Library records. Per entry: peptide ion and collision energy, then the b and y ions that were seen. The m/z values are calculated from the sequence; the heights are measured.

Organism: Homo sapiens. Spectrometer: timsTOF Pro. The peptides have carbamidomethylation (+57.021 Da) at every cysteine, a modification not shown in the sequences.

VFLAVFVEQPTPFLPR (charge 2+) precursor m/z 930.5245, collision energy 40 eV
1475.793; 13.4 b13 | 1429.784; 2.5 y12 | 1330.715; 18.3 y11 | 1183.647; 16.1 y10
1130.625; 17.2 b10 | 1084.579; 41.1 y9 | 1033.572; 18.3 b9 | 955.536; 21.0 y8
905.513; 56.9 b8 | 827.477; 100.0 y7 | 776.471; 24.5 b7 | 730.425; 18.0 y6
677.402; 62.1 b6 | 629.377; 42.8 y5 | 532.324; 18.0 y4 | 530.334; 39.5 b5
431.265; 36.0 b4 | 385.256; 6.5 y3 | 360.228; 15.3 b3 | 272.172; 37.6 y2
247.144; 27.8 b2

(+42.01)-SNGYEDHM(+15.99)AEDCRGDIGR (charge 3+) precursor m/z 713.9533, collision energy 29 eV
992.341; 19.0 b8 | 920.373; 96.7 y15++ | 838.841; 7.4 y14++ | 774.320; 64.5 y13++
716.806; 16.5 y12++ | 464.178; 49.6 b4 | 417.206; 100.0 y7++ | 345.224; 74.4 y3
301.114; 31.4 b3

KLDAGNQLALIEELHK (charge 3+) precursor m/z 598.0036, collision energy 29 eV
1065.630; 12.2 y9 | 1024.579; 20.7 b10 | 952.546; 31.0 y8 | 911.495; 16.9 b9
881.509; 46.8 y7 | 840.457; 24.5 b8 | 832.454; 23.8 y15++ | 823.449; 14.5 b15++
775.912; 31.2 y14++ | 768.425; 82.9 y6 | 727.373; 59.2 b7 | 718.399; 40.5 y13++
698.378; 17.2 b13++ | 655.341; 100.0 y5 | 599.315; 32.7 b6 | 597.348; 25.8 y10++
533.319; 18.0 y9++ | 526.298; 26.0 y4 | 512.793; 17.8 b10++ | 485.272; 32.1 b5
476.777; 31.6 y8++ | 456.251; 30.7 b9++ | 441.258; 48.1 y7++ | 428.250; 19.8 b4
420.732; 20.7 b8++ | 397.256; 28.5 y3 | 384.716; 26.0 y6++ | 364.190; 45.7 b7++
357.213; 11.8 b3 | 328.174; 16.5 y5++ | 300.161; 48.1 b6++ | 284.172; 20.5 y2
242.186; 22.5 b2

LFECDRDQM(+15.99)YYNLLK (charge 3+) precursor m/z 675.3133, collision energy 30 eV
1651.652; 7.5 b12 | 1088.545; 21.2 y8 | 955.924; 36.9 y14++ | 936.388; 24.7 b7
882.871; 98.8 b13++ | 882.390; 100.0 y13++ | 826.329; 36.1 b12++ | 817.869; 54.9 y12++
813.451; 16.5 y6 | 769.308; 61.6 b11++ | 737.853; 68.6 y11++ | 687.776; 70.6 b10++
650.387; 9.0 y5 | 606.245; 28.2 b9++ | 602.289; 49.4 y9++ | 532.727; 22.7 b8++
487.324; 47.9 y4 | 390.202; 30.6 b3 | 261.160; 47.1 b2

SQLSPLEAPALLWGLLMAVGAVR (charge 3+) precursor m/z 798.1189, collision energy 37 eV
1398.829; 8.5 y13 | 994.520; 36.2 b10 | 989.071; 70.9 y19++ | 986.582; 46.1 y10
929.560; 39.0 y9 | 826.430; 56.0 b8 | 819.482; 58.9 y16++ | 816.476; 64.6 y8
783.963; 100.0 y15++ | 755.393; 62.4 b7 | 703.392; 45.4 y7 | 626.351; 85.1 b6
572.352; 67.4 y6 | 513.267; 85.8 b5 | 501.314; 87.3 y5 | 402.246; 47.5 y4
345.224; 66.7 y3 | 329.182; 70.9 b3

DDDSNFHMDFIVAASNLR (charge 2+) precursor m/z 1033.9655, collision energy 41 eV
1436.579; 58.6 b12 | 1224.426; 10.6 b10 | 1105.600; 38.5 y10 | 1077.358; 44.2 b9
990.573; 46.1 y9 | 962.331; 62.5 b8 | 843.505; 54.8 y8 | 730.421; 8.7 y7
694.231; 79.8 b6 | 631.352; 91.4 y6 | 560.315; 53.9 y5 | 547.163; 100.0 b5
489.278; 85.6 y4

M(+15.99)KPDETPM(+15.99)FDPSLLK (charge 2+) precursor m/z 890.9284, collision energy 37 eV
1224.491; 42.1 b10 | 1063.549; 31.0 y9 | 815.360; 51.0 b7 | 718.308; 42.1 b6
557.366; 57.2 y5 | 276.138; 100.0 b2 | 260.197; 88.3 y2

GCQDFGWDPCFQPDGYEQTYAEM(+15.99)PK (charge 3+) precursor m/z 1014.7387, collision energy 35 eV
1370.493; 32.6 b11 | 1349.049; 72.8 y22++ | 966.341; 48.3 b8 | 855.392; 70.1 y7
851.314; 25.2 b7 | 772.832; 100.0 y13++ | 754.344; 23.8 y6 | 608.213; 51.0 b5
591.281; 45.6 y5

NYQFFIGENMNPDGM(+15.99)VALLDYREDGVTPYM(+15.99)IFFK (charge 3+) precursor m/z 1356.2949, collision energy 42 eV
1220.600; 43.5 y20++ | 1097.548; 100.0 y18++ | 1062.533; 42.6 y8 | 961.485; 75.9 y7
813.393; 62.9 b6 | 700.309; 39.8 b5 | 554.334; 67.6 y4 | 553.241; 58.3 b4

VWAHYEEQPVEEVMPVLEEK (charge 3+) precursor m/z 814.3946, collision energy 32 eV
1497.664; 9.9 b12 | 1398.719; 6.9 y12 | 1368.622; 11.8 b11 | 1239.579; 12.0 b10
1202.597; 23.1 y10 | 1083.514; 8.6 b18++ | 1073.555; 23.6 y9 | 1043.458; 76.4 b8
1018.993; 8.3 b17++ | 944.512; 41.1 y8 | 915.400; 21.9 b7 | 912.917; 12.6 b15++
864.390; 32.3 b14++ | 845.444; 45.2 y7 | 798.870; 49.0 b13++ | 786.357; 14.1 b6
749.336; 46.5 b12++ | 714.403; 100.0 y6 | 699.863; 28.7 y12++ | 684.815; 36.2 b11++
657.314; 25.5 b5 | 620.293; 15.2 b10++ | 617.350; 13.9 y5 | 601.802; 24.2 y10++
570.759; 34.5 b9++ | 537.281; 15.8 y9++ | 522.233; 29.8 b8++ | 518.282; 19.9 y4
494.251; 12.0 b4 | 472.760; 49.3 y8++ | 458.203; 26.3 b7++ | 423.225; 31.3 y7++
405.198; 38.8 y3 | 357.705; 29.1 y6++ | 276.155; 16.9 y2

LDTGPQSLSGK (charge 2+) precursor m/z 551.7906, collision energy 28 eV
989.490; 33.3 y10 | 899.447; 46.5 b9 | 874.463; 58.9 y9 | 773.415; 48.1 y8
716.394; 19.4 y7 | 619.341; 47.3 y6 | 612.299; 100.0 b6 | 491.282; 52.0 y5
484.240; 84.5 b5 | 404.250; 54.2 y4 | 330.166; 61.2 b3 | 229.118; 59.7 b2

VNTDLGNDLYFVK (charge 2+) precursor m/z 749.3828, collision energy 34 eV
1284.647; 28.2 y11 | 1183.599; 49.0 y10 | 1068.572; 39.6 y9 | 955.488; 59.7 y8
942.453; 51.7 b9 | 898.467; 51.7 y7 | 784.424; 49.0 y6 | 669.397; 30.9 y5
600.299; 40.3 b6 | 556.313; 100.0 y4 | 543.277; 50.3 b5 | 430.193; 34.9 b4
393.250; 85.9 y3 | 315.166; 54.3 b3

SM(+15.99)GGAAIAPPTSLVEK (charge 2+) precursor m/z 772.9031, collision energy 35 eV
1253.710; 41.7 y13 | 1196.688; 41.7 y12 | 1057.498; 15.7 b12 | 941.530; 88.2 y9
870.493; 59.9 y8 | 773.440; 24.4 y7 | 772.366; 74.0 b9 | 675.313; 53.6 b8
604.276; 100.0 b7 | 491.192; 91.4 b6 | 420.155; 11.8 b5 | 349.118; 37.0 b4

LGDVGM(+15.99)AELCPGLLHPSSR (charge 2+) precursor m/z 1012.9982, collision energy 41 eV
1236.652; 64.0 y11 | 963.537; 100.0 y9 | 809.463; 81.1 y7 | 789.345; 55.9 b8
696.379; 64.8 y6 | 583.295; 40.6 y5 | 446.236; 9.9 y4